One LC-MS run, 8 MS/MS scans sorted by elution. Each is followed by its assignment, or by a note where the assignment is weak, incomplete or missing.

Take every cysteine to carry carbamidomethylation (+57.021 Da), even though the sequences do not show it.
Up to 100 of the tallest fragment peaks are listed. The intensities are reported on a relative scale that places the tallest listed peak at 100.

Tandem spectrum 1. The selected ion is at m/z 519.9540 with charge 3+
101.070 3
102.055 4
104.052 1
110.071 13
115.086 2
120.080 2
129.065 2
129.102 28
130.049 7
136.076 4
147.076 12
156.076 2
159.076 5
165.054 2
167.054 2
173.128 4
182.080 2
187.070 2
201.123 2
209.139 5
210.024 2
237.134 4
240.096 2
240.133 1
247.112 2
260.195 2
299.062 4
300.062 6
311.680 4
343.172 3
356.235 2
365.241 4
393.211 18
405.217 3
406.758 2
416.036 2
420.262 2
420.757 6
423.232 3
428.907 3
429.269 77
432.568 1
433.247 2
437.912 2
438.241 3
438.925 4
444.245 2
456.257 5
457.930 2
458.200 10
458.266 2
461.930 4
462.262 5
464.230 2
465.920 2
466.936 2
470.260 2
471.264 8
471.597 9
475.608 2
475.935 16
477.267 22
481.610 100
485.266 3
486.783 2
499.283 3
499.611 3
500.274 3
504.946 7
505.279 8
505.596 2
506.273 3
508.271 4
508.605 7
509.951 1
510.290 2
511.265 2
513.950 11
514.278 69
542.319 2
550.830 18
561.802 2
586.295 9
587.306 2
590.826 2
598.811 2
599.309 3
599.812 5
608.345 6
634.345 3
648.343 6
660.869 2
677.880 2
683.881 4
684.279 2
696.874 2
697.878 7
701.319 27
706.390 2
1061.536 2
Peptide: DARDKDSIRRVVQ
Match probability: 0.99
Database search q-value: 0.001
Organism: Homo sapiens
Assignments: {"imm. Q": 101.070, "y1-18": 129.065, "y1-17": 130.049, "y1": 147.076, "a2": 159.076, "internal-SI-28": 173.128, "b2": 187.070, "internal-SI": 201.123, "b3": 343.172, "y7-18^2": 420.262, "y7-17^2": 420.757, "y7^2": 429.269, "internal-KDSI": 444.245, "y11^3": 457.930, "b4": 458.200, "y11^3 13C": 458.266, "internal-ARDK": 471.264, "y12^3": 481.610, "y8^2": 486.783, "p-18^3": 513.950, "p-17^3": 514.278, "y9-17^2": 542.319, "y9^2": 550.830, "b5": 586.295, "b10-17^2": 598.811, "b10-17^2 13C": 599.309, "y10^2": 608.345, "b11-17^2": 648.343, "y11-17^2": 677.880, "b12-17^2": 697.878, "b6": 701.319, "b12^2": 706.390}

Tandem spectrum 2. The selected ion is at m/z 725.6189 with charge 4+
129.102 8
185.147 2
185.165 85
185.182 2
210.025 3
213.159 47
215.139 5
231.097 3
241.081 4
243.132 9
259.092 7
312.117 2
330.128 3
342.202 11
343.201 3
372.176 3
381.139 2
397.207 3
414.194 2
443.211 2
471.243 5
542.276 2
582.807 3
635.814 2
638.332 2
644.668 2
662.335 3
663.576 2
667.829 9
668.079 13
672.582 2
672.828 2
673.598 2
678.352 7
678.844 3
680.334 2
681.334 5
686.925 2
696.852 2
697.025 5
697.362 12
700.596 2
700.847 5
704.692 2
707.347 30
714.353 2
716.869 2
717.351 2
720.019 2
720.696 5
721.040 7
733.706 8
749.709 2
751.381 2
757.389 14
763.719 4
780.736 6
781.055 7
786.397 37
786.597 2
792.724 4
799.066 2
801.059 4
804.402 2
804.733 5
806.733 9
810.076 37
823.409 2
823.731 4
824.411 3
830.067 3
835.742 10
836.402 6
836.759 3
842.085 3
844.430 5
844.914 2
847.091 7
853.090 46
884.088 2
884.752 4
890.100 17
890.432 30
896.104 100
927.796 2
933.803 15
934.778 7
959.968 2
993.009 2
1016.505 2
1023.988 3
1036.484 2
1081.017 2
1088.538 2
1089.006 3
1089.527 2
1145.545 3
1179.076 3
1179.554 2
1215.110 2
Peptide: VLEEASASQAGSRKESRLESSGKNKSY with an M+1 precursor
Match probability: 0.65
Runners-up: VLEEASASQAGSRKESRLESSGKN[+0.9840]KSY - 0.25
Deamidation and a 13C precursor both add about 1 Da.
Organism: Homo sapiens
Assignments for the leading candidate: {"a2": 185.165, "b2": 213.159, "internal-LE-28": 215.139, "internal-EE-28": 231.097, "internal-EE-18": 241.081, "internal-LE": 243.132, "internal-EE": 259.092, "internal-EEA-18": 312.117, "internal-EEA": 330.128, "b3": 342.202, "internal-LEE": 372.176, "y3": 397.207, "internal-LEEA": 443.211, "b4": 471.243, "b5": 542.276, "y17^3": 638.332, "y12^2": 678.352, "y26^4": 700.596, "y26^4 13C": 700.847, "y19^3": 704.692, "y20^3": 733.706, "y21^3": 757.389, "y22^3": 786.397, "y23^3": 810.076, "y24^3": 853.090, "y25^3": 896.104, "y26^3": 933.803, "y22^2": 1179.076}

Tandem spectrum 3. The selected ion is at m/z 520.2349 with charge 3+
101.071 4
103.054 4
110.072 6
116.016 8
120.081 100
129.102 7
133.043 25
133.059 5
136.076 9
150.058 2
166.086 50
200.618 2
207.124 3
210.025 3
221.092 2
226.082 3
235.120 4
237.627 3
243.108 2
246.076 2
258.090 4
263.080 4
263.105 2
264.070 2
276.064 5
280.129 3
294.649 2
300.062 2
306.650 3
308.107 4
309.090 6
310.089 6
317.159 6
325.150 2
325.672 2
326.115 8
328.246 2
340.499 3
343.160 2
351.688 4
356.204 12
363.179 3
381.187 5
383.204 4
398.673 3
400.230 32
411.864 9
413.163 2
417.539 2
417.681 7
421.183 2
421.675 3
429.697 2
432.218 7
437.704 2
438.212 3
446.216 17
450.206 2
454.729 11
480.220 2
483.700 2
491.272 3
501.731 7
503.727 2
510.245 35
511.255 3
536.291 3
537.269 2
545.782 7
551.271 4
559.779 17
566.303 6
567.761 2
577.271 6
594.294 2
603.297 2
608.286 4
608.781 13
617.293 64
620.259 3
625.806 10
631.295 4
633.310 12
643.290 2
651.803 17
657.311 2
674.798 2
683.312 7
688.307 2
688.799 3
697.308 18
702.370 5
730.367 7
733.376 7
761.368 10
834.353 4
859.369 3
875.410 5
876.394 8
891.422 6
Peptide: KRDPCPHQVDCF
Match probability: 0.99
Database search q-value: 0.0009
Organism: Homo sapiens
Assignments: {"imm. Q": 101.071, "imm. H": 110.072, "imm. F": 120.081, "imm. C(cam)": 133.043, "y1": 166.086, "b3^2": 200.618, "internal-PH-28": 207.124, "internal-PH": 235.120, "internal-PC": 258.090, "internal-DC": 276.064, "y2-18": 308.107, "y2": 326.115, "internal-QVD": 343.160, "internal-PHQ": 363.179, "b3-17": 383.204, "b3": 400.230, "b7-17^2": 437.704, "b7^2": 446.216, "internal-HQVD": 480.220, "b8-17^2": 501.731, "b8^2": 510.245, "b9-17^2": 551.271, "b9^2": 559.779, "internal-PHQVD": 577.271, "b10-18^2": 608.286, "b10-17^2": 608.781, "b10^2": 617.293, "internal-PCPHQ": 620.259, "b5": 657.311, "b11-18^2": 688.307, "b11-17^2": 688.799, "b11^2": 697.308, "b7": 891.422}

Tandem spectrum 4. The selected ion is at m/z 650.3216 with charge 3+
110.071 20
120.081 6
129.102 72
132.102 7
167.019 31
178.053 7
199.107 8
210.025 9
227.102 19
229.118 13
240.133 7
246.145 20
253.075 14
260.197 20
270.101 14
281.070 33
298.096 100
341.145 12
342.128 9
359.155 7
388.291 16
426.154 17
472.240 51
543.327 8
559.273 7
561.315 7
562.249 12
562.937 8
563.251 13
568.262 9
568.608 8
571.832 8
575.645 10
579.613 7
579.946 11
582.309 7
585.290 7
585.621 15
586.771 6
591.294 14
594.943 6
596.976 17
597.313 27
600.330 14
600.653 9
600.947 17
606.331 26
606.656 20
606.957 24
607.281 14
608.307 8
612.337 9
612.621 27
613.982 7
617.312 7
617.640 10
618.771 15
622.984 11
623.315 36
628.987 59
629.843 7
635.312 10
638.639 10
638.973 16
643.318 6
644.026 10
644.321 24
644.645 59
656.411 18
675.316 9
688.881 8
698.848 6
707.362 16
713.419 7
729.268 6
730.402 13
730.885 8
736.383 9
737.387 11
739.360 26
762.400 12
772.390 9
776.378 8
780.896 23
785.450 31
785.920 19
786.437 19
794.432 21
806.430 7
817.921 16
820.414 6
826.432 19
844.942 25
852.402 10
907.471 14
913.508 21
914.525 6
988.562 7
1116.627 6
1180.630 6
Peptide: CHQM[+15.9949]GVVHRDLKPENL
Match probability: 0.99
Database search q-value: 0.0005
Assignments: {"imm. H": 110.071, "y1": 132.102, "y2-17": 229.118, "y2": 246.145, "a2": 270.101, "b2": 298.096, "internal-PEN": 341.145, "b3": 426.154, "y4": 472.240, "y15^3": 596.976, "y15^3 13C": 597.313, "y5": 600.330, "b10^2": 618.771, "p-64^3": 628.987, "p-18^3": 644.321, "p-17^3": 644.645, "b11^2": 675.316, "y12^2": 688.881, "y6": 713.419, "y13-64^2": 730.402, "b12^2": 739.360, "y13^2": 762.400, "y14-64^2": 794.432, "y14-17^2": 817.921, "y14^2": 826.432, "b14^2": 852.402}

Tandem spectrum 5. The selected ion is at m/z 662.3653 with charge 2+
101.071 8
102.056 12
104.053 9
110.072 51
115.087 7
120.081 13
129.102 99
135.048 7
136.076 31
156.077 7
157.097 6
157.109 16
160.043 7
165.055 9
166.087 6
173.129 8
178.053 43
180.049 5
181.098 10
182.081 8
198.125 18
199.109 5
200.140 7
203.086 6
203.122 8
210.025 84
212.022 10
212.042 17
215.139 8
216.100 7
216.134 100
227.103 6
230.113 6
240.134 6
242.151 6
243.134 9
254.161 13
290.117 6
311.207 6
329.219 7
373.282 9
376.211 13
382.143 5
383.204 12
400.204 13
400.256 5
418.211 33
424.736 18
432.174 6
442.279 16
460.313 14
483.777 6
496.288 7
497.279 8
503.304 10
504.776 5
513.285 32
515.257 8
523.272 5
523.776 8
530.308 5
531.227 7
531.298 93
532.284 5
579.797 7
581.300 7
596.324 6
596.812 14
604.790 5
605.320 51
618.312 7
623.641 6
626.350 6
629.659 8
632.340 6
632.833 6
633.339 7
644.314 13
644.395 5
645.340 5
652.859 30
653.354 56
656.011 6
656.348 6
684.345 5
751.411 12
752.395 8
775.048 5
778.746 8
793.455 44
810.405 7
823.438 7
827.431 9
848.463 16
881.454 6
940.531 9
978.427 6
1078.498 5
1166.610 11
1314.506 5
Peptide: RPELPAERNQL with an M+1 precursor
Match probability: 0.95
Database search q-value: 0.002
Organism: Homo sapiens
Assignments: {"imm. Q": 101.071, "imm. E": 102.056, "y2-18": 242.151, "y2-17": 243.134, "b2": 254.161, "b3": 383.204, "b4": 496.288, "y4-17": 513.285, "b9-18^2": 523.272, "b9-17^2": 523.776, "y4": 530.308, "b9^2": 532.284, "b10^2": 596.324, "p-18^2": 652.859, "p-17^2": 653.354, "y7-17": 810.405, "y7": 827.431, "y8": 940.531, "y10": 1166.610}

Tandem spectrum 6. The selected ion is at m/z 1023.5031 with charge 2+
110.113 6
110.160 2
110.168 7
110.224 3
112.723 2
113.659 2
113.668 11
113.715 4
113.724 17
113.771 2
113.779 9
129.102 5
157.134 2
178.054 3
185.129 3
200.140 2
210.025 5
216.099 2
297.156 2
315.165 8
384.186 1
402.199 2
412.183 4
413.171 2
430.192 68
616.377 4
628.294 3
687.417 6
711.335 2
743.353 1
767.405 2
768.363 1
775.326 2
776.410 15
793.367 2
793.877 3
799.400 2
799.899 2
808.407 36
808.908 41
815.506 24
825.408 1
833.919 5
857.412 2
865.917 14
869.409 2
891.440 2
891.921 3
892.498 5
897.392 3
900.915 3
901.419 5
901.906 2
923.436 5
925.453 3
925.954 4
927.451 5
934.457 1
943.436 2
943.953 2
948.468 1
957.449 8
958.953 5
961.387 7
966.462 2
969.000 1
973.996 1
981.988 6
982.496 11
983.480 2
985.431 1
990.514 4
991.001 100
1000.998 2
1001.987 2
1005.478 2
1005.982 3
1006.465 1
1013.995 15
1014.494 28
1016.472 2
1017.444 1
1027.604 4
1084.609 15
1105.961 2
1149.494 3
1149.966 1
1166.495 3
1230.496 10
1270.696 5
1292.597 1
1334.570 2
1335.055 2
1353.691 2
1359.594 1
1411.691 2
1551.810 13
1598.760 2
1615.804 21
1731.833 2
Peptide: KADDPTM[+15.9949]GEGPDKARSQLL with an M+1 precursor
Match probability: 0.99
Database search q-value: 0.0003
Organism: Homo sapiens
Assignments: {"b2": 200.140, "internal-SQ": 216.099, "b3-18": 297.156, "b3": 315.165, "a4": 402.199, "b4-18": 412.183, "b4-17": 413.171, "b4": 430.192, "y5": 616.377, "b6": 628.294, "y6": 687.417, "b7-64": 711.335, "b7": 775.326, "y15-64^2": 776.410, "b15^2": 793.367, "y15-18^2": 799.400, "y15-17^2": 799.899, "y15^2": 808.407, "y15^2 13C": 808.908, "y7": 815.506, "y16-64^2": 833.919, "y16-17^2": 857.412, "y16^2": 865.917, "y17-64^2": 891.440, "b17-18^2": 891.921, "b9-64": 897.392, "b17^2": 900.915, "b17^2 13C": 901.419, "y17^2": 923.436, "b18^2": 957.449, "y18^2": 958.953, "b9": 961.387, "p-64^2": 991.001, "p-18^2": 1013.995, "p-17^2": 1014.494, "y9": 1027.604, "y10": 1084.609, "b12-64": 1166.495, "b12": 1230.496, "y15-64": 1551.810, "y15-17": 1598.760, "y15": 1615.804}

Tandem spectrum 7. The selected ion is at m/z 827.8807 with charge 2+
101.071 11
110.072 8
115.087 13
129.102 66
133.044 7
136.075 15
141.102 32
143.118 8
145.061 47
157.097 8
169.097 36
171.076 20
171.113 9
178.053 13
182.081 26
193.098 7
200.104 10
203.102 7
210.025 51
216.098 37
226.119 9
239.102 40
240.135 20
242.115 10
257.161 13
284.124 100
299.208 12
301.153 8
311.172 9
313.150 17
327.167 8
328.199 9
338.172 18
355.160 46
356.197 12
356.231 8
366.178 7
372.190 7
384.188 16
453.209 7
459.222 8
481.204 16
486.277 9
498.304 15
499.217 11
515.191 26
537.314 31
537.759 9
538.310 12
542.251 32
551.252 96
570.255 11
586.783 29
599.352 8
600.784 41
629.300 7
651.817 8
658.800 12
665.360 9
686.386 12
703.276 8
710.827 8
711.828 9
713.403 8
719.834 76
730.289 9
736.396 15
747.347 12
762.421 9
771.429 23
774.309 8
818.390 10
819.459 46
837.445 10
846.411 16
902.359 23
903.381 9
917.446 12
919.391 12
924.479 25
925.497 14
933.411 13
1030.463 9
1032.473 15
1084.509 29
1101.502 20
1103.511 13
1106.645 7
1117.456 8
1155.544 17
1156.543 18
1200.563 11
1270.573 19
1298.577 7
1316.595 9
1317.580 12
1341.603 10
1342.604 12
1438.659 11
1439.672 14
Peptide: SGAPADACSTAQKAVGY with an M+1 precursor
Match probability: 0.99
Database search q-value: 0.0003
Organism: Homo sapiens
Assignments: {"imm. Q": 101.071, "imm. C(cam)": 133.044, "imm. Y": 136.075, "b2": 145.061, "y1": 182.081, "b3": 216.098, "internal-GAP": 226.119, "y2": 239.102, "internal-APA": 240.135, "internal-PAD": 284.124, "internal-KAV": 299.208, "internal-TAQ": 301.153, "b4": 313.150, "internal-AQK": 328.199, "y3": 338.172, "internal-APAD": 355.160, "internal-KAVG": 356.231, "b5-18": 366.178, "b5": 384.188, "b6-18": 481.204, "b6": 499.217, "internal-PADAC": 515.191, "b7": 570.255, "b14^2": 658.800, "y6": 665.360, "y14-18^2": 710.827, "y14^2": 719.834, "b8": 730.289, "y7": 736.396, "y8": 837.445, "y9": 924.479, "y10": 1084.509, "b12": 1117.456, "y11": 1155.544, "y11 13C": 1156.543, "y12": 1270.573, "b14-18": 1298.577, "b14": 1316.595, "y13": 1341.603, "y13 13C": 1342.604, "y14": 1438.659, "y14 13C": 1439.672}

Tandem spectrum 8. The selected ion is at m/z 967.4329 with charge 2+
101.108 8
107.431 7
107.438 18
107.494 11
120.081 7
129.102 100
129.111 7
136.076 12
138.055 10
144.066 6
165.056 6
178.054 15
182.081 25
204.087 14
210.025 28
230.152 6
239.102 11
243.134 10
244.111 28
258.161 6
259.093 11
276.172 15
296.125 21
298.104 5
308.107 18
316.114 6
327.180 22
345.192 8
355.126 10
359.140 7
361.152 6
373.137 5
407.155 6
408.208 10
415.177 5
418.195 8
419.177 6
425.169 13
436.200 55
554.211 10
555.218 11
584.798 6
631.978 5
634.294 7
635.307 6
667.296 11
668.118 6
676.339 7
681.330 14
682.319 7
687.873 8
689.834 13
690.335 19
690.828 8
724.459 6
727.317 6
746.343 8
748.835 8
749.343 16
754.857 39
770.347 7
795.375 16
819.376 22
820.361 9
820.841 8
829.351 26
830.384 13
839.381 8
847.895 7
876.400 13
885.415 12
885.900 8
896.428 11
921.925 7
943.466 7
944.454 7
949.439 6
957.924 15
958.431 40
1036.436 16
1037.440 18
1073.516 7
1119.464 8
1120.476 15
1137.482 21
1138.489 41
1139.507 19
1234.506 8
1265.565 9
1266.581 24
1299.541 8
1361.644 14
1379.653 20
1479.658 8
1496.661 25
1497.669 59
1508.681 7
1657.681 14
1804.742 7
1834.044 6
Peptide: KFCPTCGN[+0.9840]ATKIEEGGY with an M+1 precursor
Match probability: 0.90
Organism: Homo sapiens
Assignments: {"a1": 101.108, "imm. F": 120.081, "imm. Y": 136.076, "y1": 182.081, "internal-TK": 230.152, "y2": 239.102, "internal-IE": 243.134, "b2-18": 258.161, "internal-EE": 259.093, "b2": 276.172, "y3": 296.125, "internal-EEG-18": 298.104, "internal-FC": 308.107, "internal-EEG": 316.114, "internal-CPT": 359.140, "internal-EEGG": 373.137, "y4-18": 407.155, "a3": 408.208, "b3-18": 418.195, "b3-17": 419.177, "y4": 425.169, "b3": 436.200, "y5": 554.211, "y5 13C": 555.218, "b5": 634.294, "y6": 667.296, "b12-18^2": 681.330, "b12^2": 690.335, "b13-17^2": 746.343, "y14^2": 749.343, "b13^2": 754.857, "y7": 795.375, "b14^2": 819.376, "y15-17^2": 820.841, "y15^2": 829.351, "b15-17^2": 839.381, "b15^2": 847.895, "b16^2": 876.400, "y8": 896.428, "p-18^2": 957.924, "p-17^2": 958.431, "b10-18": 1120.476, "y11": 1139.507, "b11": 1266.581, "y12": 1299.541, "b12-18": 1361.644, "b12": 1379.653, "y14-18": 1479.658, "y14": 1497.669, "b13": 1508.681, "y15": 1657.681, "y16": 1804.742}

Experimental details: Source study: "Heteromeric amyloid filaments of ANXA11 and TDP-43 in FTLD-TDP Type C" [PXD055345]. The sample is from Homo sapiens. Sample details: material: prefrontal cortex, sarkosyl-insoluble filament extract; clinical group: FTLD-TDP type C; extract: sarkosyl-insoluble, chymotrypsin digest; fraction: 2. Proteins were proteolysed with chymotrypsin. Precursors were fragmented using HCD; instrument: Q Exactive Plus.